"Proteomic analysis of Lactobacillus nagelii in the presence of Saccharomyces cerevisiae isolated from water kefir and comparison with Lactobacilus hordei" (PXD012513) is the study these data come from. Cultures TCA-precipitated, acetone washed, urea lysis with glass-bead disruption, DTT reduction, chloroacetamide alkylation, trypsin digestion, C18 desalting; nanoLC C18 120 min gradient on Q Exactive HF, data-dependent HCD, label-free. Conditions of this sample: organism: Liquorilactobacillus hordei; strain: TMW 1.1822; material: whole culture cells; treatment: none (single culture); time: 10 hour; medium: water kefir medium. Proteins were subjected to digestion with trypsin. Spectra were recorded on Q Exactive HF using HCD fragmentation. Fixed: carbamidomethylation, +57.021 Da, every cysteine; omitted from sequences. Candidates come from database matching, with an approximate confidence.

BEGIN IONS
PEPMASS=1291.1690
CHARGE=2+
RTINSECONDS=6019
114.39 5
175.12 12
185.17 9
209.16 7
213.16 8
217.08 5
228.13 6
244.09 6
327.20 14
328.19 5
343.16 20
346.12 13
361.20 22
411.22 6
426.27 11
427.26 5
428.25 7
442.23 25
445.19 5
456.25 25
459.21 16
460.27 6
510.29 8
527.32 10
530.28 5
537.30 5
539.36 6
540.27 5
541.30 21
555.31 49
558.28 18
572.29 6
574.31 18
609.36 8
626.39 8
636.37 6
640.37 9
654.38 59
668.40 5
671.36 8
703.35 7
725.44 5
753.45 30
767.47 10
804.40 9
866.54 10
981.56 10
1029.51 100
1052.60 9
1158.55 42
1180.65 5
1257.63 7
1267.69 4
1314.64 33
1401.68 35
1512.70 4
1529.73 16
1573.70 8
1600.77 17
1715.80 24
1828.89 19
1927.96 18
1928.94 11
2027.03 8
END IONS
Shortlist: {"VLDGAVVVLDAQSGVEPQTENVWR": "99%"}
Mods: none; Mass error: +2.0 ppm; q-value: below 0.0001; Measured neutral mass: 2580.323 Da; Residues whose order the peaks leave open: V1-L2, G4-A5, P17-Q18
Labelled peaks: y1 (175.12), a2 (185.17), b2 (213.16), internal-GAV (228.13), internal-EN (244.09), internal-GAVV (327.20), b3 (328.19), internal-ENV (343.16), y2 (361.20), a5 (428.25), b5 (456.25), y3 (460.27), b6-H2O (537.30), b6 (555.31), y4 (574.31), a7 (626.39), b7-H2O (636.37), b7 (654.38), y5 (703.35), b8 (753.45), y6 (804.40), b9 (866.54), b10 (981.56), y8 (1029.51), b11 (1052.60), y9 (1158.55), b12 (1180.65), y10 (1257.63), b13 (1267.69), y11 (1314.64), y12 (1401.68), y13-NH3 (1512.70), y13 (1529.73), y14 (1600.77), y15 (1715.80), y16 (1828.89), y17 (1927.96), y18 (2027.03)